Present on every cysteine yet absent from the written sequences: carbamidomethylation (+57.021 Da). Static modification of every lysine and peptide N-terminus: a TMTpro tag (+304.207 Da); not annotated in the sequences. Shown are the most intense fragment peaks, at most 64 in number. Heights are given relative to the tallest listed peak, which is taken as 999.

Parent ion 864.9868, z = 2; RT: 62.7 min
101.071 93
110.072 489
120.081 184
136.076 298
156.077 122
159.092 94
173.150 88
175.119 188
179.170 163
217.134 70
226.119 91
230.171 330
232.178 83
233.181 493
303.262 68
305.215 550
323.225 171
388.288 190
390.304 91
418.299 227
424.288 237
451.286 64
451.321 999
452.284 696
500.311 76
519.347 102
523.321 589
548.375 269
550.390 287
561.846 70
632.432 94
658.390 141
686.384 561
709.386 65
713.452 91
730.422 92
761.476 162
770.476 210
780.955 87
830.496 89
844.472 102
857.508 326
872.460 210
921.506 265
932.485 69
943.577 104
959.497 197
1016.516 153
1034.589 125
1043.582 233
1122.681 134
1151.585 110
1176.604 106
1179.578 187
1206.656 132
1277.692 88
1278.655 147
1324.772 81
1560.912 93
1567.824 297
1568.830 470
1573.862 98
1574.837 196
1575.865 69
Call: FAYWSGYVK
Est. probability: 99%
Calculated monoisotopic mass: 1727.9532 Da
Cleavages seen: 8 of 8
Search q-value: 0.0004
Protein: Nucleoporin NUP188 (NUP188, Q5SRE5)
Residues: 1072-1080
Taxon: Homo sapiens
Residues the ladder does not order: none
Labelled peaks:
451.321  y1+
452.284  b1+
523.321  b2+
686.384  b3+
305.215  intact tag
857.508  y5+
136.076  imm. Y
550.390  y2+
424.288  a1+
1043.582  y6+
770.476  y4+
872.460  b4+
959.497  b5+
1179.578  b7+
120.081  imm. F
1016.516  b6+
1278.655  b8+
658.390  a3+
1206.656  y7+
1151.585  a7+
844.472  a4+
159.092  imm. W
713.452  y3+
1277.692  y8+

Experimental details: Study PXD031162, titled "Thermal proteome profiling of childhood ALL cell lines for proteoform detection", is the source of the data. The specimen is from Homo sapiens. Sample details: material: cells; health: childhood B cell precursor acute lymphoblastic leukemia; extract: soluble protein after heat treatment; fraction: 55. Protease: trypsin. Instrument and fragmentation method: Q Exactive HF, HCD.